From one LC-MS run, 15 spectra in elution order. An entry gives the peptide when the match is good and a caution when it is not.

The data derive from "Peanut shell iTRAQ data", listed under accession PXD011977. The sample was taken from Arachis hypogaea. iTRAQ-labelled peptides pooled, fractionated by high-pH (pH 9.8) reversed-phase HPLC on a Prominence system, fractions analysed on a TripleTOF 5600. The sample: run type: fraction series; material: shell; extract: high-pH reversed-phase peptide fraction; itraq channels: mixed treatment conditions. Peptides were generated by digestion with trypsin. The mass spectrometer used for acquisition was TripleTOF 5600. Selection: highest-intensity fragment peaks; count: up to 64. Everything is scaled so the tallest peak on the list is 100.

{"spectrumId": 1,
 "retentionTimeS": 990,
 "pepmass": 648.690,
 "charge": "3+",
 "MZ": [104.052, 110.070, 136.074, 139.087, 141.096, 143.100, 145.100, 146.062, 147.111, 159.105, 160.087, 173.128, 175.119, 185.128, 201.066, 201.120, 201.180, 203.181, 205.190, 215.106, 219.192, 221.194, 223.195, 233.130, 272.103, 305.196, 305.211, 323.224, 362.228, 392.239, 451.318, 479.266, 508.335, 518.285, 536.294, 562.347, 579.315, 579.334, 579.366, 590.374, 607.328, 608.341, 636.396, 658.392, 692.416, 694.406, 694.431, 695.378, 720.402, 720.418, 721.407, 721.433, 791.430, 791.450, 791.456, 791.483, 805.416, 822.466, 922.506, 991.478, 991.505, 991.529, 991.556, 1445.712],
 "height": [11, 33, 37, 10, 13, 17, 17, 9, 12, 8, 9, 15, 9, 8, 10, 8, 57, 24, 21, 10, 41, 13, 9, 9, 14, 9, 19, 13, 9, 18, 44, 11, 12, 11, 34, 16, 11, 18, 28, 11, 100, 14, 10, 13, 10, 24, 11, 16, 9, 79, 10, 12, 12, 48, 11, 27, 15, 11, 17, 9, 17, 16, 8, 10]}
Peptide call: (itraq8)-SSGALAMSLQN(deam)QK(itraq8)
Match confidence: firm, 98%
Chemical formula: C68[13C]14H142N22[15N]2O27S; Backbone bonds with an ion: 10 of 12; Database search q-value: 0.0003
Interpreted peaks: 104.052 is immonium M, 305.211 is cleaved tag, 392.239 is b1, 451.318 is y1, 518.285 is b3-H2O, 536.294 is b3, 562.347 is y2-NH3, 579.366 is y2, 607.328 is b4, 694.406 is y3, 720.418 is b5, 791.456 is b6, 822.466 is y4, 922.506 is b7, 991.529 is b8-H2O

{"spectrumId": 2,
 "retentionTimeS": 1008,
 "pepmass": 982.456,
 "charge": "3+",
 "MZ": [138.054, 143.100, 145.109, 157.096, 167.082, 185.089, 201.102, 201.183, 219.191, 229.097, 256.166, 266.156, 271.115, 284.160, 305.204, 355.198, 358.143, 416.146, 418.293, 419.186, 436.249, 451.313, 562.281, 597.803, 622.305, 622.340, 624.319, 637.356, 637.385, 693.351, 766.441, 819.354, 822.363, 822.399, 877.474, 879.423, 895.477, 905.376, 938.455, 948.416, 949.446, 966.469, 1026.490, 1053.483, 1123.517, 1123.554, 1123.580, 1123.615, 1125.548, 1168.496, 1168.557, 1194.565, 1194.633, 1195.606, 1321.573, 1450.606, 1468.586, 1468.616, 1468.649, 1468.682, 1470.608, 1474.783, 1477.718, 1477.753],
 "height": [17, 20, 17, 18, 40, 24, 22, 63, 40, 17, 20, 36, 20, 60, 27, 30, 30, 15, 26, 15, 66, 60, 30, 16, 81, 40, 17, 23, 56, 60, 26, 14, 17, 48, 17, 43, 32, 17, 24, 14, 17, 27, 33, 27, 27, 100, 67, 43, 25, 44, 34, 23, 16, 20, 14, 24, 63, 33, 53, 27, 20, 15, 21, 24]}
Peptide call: (itraq8)-MADAEGSSN(deam)GGGEPSVAPMEEGEK(itraq8)
Match confidence: good, 90%
Chemical formula: C106[13C]14H193N31[15N]2O48S2; Backbone bonds with an ion: 15 of 23
Interpreted peaks: 284.160 is internal PSV, 355.198 is internal PSVA, 358.143 is internal PME, 436.249 is b1, 451.313 is y1, 562.281 is y7²⁺, 597.803 is y8²⁺, 622.305 is b3, 637.385 is y3, 693.351 is b4, 822.399 is b5, 877.474 is y5-H2O, 879.423 is b6, 895.477 is y5, 938.455 is a7, 966.469 is b7, 1026.490 is y6, 1053.483 is b8, 1123.554 is y7, 1168.496 is b9, 1321.573 is b12-H2O, 1450.606 is b13-H2O, 1468.616 is b13, 1477.753 is y11

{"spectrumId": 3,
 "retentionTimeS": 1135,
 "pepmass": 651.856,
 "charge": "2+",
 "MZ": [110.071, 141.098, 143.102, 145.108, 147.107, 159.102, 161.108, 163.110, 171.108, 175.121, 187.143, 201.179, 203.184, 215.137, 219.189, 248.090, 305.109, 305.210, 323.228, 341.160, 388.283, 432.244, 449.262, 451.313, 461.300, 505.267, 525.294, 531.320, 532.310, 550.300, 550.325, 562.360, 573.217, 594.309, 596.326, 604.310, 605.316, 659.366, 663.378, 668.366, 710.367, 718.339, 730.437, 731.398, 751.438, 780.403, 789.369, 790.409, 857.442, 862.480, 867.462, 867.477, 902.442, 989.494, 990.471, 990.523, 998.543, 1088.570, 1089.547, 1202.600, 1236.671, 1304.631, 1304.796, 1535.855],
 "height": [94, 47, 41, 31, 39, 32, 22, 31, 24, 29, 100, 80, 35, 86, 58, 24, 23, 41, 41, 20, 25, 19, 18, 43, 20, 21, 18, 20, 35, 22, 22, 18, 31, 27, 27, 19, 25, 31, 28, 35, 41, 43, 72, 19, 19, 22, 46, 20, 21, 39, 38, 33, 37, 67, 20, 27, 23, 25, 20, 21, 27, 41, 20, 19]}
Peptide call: TIVSLANEAATGR
Match confidence: fair, 70%
Interpreted peaks: 175.121 is y1, 187.143 is a2, 215.137 is b2, 604.310 is y6, 718.339 is y7, 989.494 is y10, 1088.570 is y11

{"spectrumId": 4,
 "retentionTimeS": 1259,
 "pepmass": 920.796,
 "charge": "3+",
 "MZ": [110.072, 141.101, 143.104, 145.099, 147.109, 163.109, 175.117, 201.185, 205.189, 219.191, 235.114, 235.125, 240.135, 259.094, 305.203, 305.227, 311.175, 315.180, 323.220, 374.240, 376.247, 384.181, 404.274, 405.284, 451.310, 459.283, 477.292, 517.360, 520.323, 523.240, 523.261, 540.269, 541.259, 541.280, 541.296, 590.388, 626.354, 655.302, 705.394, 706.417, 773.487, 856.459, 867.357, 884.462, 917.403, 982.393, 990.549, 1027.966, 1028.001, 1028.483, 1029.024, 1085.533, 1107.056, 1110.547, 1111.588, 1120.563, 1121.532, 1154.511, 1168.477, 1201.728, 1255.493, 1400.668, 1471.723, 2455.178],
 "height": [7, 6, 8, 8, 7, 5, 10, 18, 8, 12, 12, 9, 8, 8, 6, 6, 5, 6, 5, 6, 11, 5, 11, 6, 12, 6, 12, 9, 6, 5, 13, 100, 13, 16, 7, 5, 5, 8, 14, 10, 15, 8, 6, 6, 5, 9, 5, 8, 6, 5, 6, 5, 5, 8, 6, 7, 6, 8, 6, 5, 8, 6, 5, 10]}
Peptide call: (itraq8)-ATIDPSATIEFRPNTADDPHMR via the M+1 peak
Match confidence: good, 90%
Chemical formula: C111[13C]7H187N34[15N]O39S; Backbone bonds with an ion: 7 of 21; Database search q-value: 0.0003
Interpreted peaks: 110.072 is immonium H, 175.117 is y1, 376.247 is b1, 459.283 is b2-H2O, 477.292 is b2, 523.240 is y4-NH3, 540.269 is y4, 590.388 is b3, 655.302 is y5, 705.394 is b4, 1028.001 is y18²⁺, 1110.547 is b18²⁺

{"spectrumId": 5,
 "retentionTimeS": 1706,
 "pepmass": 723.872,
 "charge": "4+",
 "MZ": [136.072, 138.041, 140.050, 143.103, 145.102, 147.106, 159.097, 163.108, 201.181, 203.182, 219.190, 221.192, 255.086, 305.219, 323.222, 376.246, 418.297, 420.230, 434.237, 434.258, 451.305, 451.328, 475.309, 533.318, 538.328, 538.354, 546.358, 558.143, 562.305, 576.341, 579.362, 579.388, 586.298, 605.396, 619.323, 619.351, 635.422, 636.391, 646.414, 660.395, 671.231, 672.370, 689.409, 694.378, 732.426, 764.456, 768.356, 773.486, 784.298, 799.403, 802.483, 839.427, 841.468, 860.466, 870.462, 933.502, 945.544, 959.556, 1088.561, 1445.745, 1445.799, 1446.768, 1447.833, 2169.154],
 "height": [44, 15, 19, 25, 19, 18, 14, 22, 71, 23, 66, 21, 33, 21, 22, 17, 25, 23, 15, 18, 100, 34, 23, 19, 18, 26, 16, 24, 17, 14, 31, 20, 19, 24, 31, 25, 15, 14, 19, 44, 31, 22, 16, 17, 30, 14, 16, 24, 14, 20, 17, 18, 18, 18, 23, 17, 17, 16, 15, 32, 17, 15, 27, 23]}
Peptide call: (itraq8)-GLAGGLNGLNTSSM(ox)IDGGDFDGAK(itraq8) via the M+1 peak
Match confidence: tentative, 45%
Alternatives: (itraq8)-GLAGGLN(deam)GLNTSSM(ox)IDGGDFDGAK(itraq8) [speculative, 5%]
A deamidated peptide is hard to tell from a heavier isotope of the unmodified one.
Interpreted peaks (best match): 475.309 is b2, 546.358 is b3, 660.395 is b5, 773.486 is b6, 841.468 is y5, 1446.768 is b13

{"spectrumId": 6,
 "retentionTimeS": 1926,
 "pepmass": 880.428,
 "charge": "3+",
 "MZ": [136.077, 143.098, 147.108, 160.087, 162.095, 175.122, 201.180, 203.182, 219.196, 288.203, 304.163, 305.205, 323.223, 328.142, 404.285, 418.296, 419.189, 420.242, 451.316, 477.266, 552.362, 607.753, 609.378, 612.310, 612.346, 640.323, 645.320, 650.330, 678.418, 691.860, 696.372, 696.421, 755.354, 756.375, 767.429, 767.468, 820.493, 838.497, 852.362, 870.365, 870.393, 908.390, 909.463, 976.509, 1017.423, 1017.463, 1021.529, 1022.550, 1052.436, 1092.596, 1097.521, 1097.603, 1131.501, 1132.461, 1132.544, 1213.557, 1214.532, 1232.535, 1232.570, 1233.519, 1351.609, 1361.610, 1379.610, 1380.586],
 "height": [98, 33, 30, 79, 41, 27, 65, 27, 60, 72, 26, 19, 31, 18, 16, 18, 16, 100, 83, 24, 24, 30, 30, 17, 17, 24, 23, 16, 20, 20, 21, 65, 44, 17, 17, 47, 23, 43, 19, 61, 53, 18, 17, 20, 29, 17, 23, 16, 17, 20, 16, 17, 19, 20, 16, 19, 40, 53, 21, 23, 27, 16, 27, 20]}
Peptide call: (itraq8)-DGYN(deam)DFNTFYMQAASGTK(itraq8)
Match confidence: firm, 99%
Chemical formula: C103[13C]14H171N27[15N]2O38S; Backbone bonds with an ion: 16 of 17; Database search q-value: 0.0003
Interpreted peaks: 136.077 is immonium Y, 420.242 is b1, 451.316 is y1, 477.266 is b2, 552.362 is y2, 609.378 is y3, 640.323 is b3, 678.418 is y4-H2O, 696.421 is y4, 755.354 is b4, 767.468 is y5, 820.493 is y6-H2O, 838.497 is y6, 852.362 is b5-H2O, 870.365 is b5, 1017.463 is b6, 1097.603 is y8, 1131.501 is b7, 1214.532 is b8-H2O, 1232.535 is b8, 1351.609 is a9, 1361.610 is b9-H2O, 1379.610 is b9

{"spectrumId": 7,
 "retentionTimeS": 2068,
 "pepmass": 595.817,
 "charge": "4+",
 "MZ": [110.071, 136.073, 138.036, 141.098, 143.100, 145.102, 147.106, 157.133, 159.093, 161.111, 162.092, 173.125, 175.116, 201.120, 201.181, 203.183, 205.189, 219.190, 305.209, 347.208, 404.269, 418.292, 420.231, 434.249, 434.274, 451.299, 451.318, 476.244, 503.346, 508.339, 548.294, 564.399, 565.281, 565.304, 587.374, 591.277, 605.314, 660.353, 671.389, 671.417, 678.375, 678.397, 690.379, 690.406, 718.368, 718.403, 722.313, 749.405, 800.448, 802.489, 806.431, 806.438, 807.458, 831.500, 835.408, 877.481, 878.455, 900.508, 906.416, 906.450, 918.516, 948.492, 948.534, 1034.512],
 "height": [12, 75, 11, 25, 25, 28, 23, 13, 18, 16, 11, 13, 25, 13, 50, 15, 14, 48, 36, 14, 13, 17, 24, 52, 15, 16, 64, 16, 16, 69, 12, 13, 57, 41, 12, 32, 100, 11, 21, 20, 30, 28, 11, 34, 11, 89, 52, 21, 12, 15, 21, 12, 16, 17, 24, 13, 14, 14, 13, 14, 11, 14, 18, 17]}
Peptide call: (itraq8)-DAGGLISIAEYGQEYGK(itraq8) via the M+1 peak
Match confidence: fair, 70%
Alternatives: (itraq8)-DAGGLISIAEYGQ(deam)EYGK(itraq8) [speculative, 25%]
A deamidated peptide is hard to tell from a heavier isotope of the unmodified one.
Interpreted peaks (best match): 136.073 is immonium Y, 420.231 is b1, 451.318 is y1, 508.339 is y2, 548.294 is b3, 605.314 is b4, 690.406 is a5, 718.403 is b5, 800.448 is y4, 831.500 is b6, 900.508 is b7-H2O, 918.516 is b7

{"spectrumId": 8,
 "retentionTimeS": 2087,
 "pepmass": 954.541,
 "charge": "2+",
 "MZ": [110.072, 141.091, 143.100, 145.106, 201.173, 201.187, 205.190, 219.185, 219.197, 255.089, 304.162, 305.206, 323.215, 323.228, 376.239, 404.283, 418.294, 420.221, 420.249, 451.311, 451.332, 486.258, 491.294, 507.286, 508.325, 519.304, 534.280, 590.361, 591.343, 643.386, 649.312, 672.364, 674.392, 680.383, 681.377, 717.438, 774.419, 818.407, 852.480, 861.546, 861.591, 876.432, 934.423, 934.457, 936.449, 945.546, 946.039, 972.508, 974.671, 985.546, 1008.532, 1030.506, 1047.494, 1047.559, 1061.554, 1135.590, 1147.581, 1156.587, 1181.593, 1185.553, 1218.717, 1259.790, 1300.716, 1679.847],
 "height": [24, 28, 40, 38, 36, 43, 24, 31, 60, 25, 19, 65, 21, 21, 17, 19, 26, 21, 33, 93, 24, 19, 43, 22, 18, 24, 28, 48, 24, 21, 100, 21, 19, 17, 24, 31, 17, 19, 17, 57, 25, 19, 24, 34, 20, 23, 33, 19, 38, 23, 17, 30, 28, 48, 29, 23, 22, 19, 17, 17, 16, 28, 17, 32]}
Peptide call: none found

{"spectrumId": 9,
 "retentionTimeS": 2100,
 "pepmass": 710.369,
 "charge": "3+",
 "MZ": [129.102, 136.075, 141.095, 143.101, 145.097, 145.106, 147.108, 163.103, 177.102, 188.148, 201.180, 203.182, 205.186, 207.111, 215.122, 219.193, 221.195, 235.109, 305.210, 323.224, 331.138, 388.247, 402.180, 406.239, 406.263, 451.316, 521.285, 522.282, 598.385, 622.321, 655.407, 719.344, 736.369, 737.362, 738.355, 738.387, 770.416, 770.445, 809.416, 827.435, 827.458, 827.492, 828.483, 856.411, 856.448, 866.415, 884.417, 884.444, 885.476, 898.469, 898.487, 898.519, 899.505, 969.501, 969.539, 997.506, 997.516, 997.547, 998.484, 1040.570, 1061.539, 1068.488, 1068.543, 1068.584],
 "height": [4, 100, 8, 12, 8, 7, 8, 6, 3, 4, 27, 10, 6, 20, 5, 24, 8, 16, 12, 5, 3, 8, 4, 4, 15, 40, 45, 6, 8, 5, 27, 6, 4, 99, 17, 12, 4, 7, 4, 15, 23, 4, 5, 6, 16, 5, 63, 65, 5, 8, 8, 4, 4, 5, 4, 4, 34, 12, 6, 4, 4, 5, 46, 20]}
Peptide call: (itraq8)-TN(deam)TDFLAYAGDGFK(itraq8)
Match confidence: firm, 99%
Chemical formula: C83[13C]14H145N21[15N]2O30; Backbone bonds with an ion: 12 of 13; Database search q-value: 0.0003
Interpreted peaks: 136.075 is immonium Y, 207.111 is internal AY-CO, 235.109 is internal AY, 305.210 is cleaved tag, 406.263 is b1, 451.316 is y1, 521.285 is b2, 522.282 is y7-H2O²⁺, 598.385 is y2, 655.407 is y3, 719.344 is b4-H2O, 737.362 is b4, 770.445 is y4, 827.458 is y5, 866.415 is b5-H2O, 884.444 is b5, 898.487 is y6, 997.516 is b6, 1061.539 is y7, 1068.543 is b7

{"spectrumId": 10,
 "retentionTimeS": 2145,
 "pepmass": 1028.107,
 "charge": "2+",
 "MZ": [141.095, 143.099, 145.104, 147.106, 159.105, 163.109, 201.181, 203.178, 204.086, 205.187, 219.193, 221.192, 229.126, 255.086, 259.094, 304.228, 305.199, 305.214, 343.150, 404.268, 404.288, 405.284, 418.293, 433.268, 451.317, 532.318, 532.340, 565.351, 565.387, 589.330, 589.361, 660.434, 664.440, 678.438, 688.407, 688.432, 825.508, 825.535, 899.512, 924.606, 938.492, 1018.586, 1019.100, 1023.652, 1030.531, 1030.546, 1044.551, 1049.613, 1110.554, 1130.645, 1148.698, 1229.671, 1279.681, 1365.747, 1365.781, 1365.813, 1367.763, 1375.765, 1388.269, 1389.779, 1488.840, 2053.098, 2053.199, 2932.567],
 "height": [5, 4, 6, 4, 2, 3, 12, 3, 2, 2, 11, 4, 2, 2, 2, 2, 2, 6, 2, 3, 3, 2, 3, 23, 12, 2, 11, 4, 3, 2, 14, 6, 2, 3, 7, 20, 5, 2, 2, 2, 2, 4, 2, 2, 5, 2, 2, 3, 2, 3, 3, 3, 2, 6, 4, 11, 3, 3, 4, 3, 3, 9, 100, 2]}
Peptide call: (itraq8)-QVGVPNMVVFLNK(itraq8) via the M+2 peak
Match confidence: firm, 99%
Chemical formula: C80[13C]14H157N23[15N]2O23S; Backbone bonds with an ion: 10 of 12; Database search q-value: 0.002
Interpreted peaks: 405.284 is a1, 433.268 is b1, 451.317 is y1, 532.340 is b2, 565.351 is y2, 589.361 is b3, 660.434 is y3-H2O, 678.438 is y3, 688.432 is b4, 825.508 is y4, 899.512 is b6, 1018.586 is prec-NH3²⁺, 1023.652 is y6, 1030.546 is b7, 1365.781 is y9, 1375.765 is b10, 1488.840 is b11, 2053.199 is prec

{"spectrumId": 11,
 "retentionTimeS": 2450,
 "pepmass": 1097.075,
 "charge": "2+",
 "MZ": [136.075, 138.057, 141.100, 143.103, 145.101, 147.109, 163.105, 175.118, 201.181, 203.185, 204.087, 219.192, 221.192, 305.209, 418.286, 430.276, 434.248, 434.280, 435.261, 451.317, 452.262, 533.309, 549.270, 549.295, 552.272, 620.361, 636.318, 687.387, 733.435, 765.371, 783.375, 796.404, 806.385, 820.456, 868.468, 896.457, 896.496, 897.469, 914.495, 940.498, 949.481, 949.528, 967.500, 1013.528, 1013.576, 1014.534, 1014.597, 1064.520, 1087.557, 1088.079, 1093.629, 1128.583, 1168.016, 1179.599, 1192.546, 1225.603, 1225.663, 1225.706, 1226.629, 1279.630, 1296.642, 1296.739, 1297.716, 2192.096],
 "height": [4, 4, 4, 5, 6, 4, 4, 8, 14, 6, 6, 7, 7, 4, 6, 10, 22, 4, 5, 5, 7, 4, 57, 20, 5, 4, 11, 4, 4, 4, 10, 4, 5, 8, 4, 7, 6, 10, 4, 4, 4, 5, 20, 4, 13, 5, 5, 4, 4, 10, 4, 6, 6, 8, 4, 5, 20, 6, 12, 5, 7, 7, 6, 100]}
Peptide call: (itraq8)-EN(deam)SFLAPDVNLQELAAR via the M+1 peak
Match confidence: good, 90%
Chemical formula: C89[13C]7H154N25[15N]O32; Backbone bonds with an ion: 11 of 16
Interpreted peaks: 175.118 is y1, 305.209 is cleaved tag, 430.276 is y4, 434.248 is b1, 636.318 is b3, 687.387 is y6, 765.371 is b4-H2O, 783.375 is b4, 868.468 is a5, 896.457 is b5, 896.496 is y8-H2O, 897.469 is y8-NH3, 914.495 is y8, 949.481 is b6-H2O, 967.500 is b6, 1013.576 is y9, 1087.557 is prec-H2O²⁺, 1088.079 is prec-NH3²⁺, 1128.583 is y10, 1179.599 is b8, 1225.663 is y11

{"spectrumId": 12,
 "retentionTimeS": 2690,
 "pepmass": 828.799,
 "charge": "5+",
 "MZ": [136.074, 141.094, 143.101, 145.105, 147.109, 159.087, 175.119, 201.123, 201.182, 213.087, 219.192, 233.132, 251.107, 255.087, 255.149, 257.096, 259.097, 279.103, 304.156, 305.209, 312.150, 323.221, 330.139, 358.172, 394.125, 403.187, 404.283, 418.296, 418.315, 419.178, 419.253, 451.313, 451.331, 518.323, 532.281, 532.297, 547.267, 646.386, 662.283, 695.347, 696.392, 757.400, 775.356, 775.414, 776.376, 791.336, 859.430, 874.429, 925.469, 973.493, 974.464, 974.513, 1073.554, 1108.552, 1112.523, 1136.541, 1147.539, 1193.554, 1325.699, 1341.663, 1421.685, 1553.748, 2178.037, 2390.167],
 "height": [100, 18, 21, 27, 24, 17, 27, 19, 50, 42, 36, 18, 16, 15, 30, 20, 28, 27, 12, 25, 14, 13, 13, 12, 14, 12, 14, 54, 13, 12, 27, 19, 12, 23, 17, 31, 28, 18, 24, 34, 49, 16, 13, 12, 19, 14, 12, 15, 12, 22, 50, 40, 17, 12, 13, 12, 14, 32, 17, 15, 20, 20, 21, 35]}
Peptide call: (itraq8)-IYDYDVYNDLGN(deam)PDVDN(deam)SLARPVLGGSSEYPYPR
Match confidence: speculative, 30%
Alternatives: (itraq8)-IYDYDVYNDLGNPDVDN(deam)SLARPVLGGSSEYPYPR via the M+1 peak [speculative, 20%]; (itraq8)-IYDYDVYN(deam)DLGNPDVDNSLARPVLGGSSEYPYPR via the M+1 peak [speculative, 15%]; (itraq8)-IYDYDVYN(deam)DLGNPDVDN(deam)SLARPVLGGSSEYPYPR [speculative, 5%]
Interpreted peaks (best match): 136.074 is immonium Y, 175.119 is y1, 255.149 is y2-NH3, 394.125 is internal DYD, 418.296 is b1, 532.281 is y4, 695.347 is y5, 696.392 is b3, 973.493 is y18-H2O²⁺, 974.464 is b5, 1073.554 is b6, 1112.523 is y10, 1421.685 is y13, 2390.167 is y22

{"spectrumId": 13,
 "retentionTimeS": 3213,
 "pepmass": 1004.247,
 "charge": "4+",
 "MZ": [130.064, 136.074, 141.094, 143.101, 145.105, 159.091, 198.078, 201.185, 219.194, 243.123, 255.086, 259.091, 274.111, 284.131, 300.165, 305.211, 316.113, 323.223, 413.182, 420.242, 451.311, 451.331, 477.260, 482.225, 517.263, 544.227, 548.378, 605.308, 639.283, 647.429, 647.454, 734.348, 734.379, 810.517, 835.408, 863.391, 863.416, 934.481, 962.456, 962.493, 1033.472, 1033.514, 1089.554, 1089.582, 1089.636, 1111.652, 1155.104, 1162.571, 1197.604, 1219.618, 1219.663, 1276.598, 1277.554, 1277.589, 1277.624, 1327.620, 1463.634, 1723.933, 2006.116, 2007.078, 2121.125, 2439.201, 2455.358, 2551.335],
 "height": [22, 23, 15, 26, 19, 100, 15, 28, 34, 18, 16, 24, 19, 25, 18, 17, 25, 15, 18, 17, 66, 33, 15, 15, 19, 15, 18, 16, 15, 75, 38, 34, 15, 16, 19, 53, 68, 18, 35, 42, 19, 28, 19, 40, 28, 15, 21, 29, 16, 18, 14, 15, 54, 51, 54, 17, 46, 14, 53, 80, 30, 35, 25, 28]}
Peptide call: (itraq8)-DGQEEVAEDWLEMGNPWEIVRN(deam)DVSYPVK(itraq8)
Match confidence: tentative, 55%
Alternatives: (itraq8)-DGQEEVAEDWLEMGN(deam)PWEIVRNDVSYPVK(itraq8) [speculative, 35%]
Too few site-determining ions to place the modification firmly.
Interpreted peaks (best match): 136.074 is immonium Y, 159.091 is immonium W, 259.091 is internal EE, 305.211 is cleaved tag, 316.113 is internal AED, 413.182 is internal PWE, 420.242 is b1, 451.311 is y1, 477.260 is b2, 605.308 is b3, 647.429 is y3, 734.348 is b4, 810.517 is y4, 835.408 is a5, 863.416 is b5, 934.481 is a6, 962.456 is b6, 1033.514 is b7, 1089.582 is y16²⁺, 1155.104 is y17²⁺, 1162.571 is b8, 1219.618 is y18²⁺, 1277.589 is b9, 1463.634 is b10, 1723.933 is y12, 2007.078 is y14, 2121.125 is y15, 2551.335 is y19

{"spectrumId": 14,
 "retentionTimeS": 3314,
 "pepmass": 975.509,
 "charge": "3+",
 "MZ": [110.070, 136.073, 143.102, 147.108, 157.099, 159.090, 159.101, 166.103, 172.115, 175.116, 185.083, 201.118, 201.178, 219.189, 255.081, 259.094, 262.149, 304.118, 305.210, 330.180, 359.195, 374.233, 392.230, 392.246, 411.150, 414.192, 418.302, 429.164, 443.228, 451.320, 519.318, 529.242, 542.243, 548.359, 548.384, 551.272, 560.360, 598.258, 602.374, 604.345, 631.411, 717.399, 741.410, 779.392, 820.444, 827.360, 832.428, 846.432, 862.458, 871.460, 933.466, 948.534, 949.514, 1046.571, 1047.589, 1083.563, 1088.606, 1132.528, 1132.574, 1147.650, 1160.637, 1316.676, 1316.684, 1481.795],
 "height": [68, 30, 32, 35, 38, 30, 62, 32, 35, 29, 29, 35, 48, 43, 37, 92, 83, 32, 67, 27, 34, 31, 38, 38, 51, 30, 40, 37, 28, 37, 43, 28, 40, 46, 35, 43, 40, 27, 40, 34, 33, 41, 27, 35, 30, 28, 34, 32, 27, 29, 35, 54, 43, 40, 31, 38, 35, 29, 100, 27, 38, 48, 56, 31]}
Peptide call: (itraq8)-GVVATTDVVEAC(cam)TGVNIAVMVGGFPR via the M+1 peak
Match confidence: tentative, 50%
Alternatives: (itraq8)-GVVATTDVVEAC(cam)TGVN(deam)IAVMVGGFPR [speculative, 25%]
A deamidated peptide is hard to tell from a heavier isotope of the unmodified one.
Interpreted peaks (best match): 175.116 is y1, 305.210 is cleaved tag, 631.411 is b4, 862.458 is y8, 948.534 is b7, 1046.571 is y10, 1047.589 is b8, 1160.637 is y11

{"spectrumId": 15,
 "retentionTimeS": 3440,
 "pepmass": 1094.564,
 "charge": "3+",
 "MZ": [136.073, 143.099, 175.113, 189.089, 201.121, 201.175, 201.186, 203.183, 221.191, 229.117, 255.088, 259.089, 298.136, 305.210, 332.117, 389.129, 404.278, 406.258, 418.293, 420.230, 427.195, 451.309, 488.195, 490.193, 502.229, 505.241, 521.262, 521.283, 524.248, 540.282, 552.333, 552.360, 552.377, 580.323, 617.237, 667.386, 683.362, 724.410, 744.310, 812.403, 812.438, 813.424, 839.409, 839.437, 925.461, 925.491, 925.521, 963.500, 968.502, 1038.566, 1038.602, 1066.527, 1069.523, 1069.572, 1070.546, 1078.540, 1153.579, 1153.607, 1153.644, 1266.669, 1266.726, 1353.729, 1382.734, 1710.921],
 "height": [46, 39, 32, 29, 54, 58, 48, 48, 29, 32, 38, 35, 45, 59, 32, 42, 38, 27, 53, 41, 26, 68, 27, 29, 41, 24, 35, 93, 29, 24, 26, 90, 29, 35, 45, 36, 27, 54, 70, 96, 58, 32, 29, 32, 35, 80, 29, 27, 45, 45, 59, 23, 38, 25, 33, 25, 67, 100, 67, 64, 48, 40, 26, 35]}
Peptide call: (itraq8)-TDYQLIDISEDGFVSLLTENGN(deam)TK(itraq8)
Match confidence: good, 90%
Chemical formula: C130[13C]14H229N33[15N]2O51; Backbone bonds with an ion: 12 of 23; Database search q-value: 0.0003
Interpreted peaks: 136.073 is immonium Y, 305.210 is cleaved tag, 389.129 is internal SEDG, 406.258 is b1, 451.309 is y1, 521.283 is b2, 552.360 is y2, 667.386 is y3, 724.410 is y4, 812.403 is b4, 925.491 is b5, 1038.566 is b6, 1153.607 is b7, 1266.669 is b8, 1353.729 is b9